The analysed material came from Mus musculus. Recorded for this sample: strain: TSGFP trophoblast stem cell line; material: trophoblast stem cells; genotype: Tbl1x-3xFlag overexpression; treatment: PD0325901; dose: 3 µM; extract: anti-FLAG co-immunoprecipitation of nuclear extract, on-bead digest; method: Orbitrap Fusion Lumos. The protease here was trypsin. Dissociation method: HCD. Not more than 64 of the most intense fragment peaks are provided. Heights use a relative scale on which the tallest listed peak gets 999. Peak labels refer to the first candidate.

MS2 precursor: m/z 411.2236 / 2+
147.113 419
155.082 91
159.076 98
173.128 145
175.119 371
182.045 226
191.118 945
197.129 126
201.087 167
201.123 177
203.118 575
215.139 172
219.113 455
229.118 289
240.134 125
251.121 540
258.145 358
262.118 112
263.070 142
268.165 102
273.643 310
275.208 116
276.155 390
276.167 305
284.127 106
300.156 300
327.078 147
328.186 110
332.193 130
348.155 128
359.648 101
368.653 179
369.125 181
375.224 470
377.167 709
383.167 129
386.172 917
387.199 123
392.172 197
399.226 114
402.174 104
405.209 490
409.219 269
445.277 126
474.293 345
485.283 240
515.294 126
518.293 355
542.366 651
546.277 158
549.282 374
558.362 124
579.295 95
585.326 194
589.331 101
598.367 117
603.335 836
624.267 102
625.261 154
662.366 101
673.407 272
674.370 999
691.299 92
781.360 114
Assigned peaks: 147.113 y1, 276.155 y2, 375.224 y3, 474.293 y4, 603.335 y5, 674.370 y6, 219.113 b2, 348.155 b3, 258.145 y2-H2O, 585.326 y5-H2O, 191.118 a2, 300.156 internal AEV, 328.186 internal EVV, 399.226 internal AEVV
Rank 1: FAEVVEK (0.99)
Mods: none
Matched intensity: 35%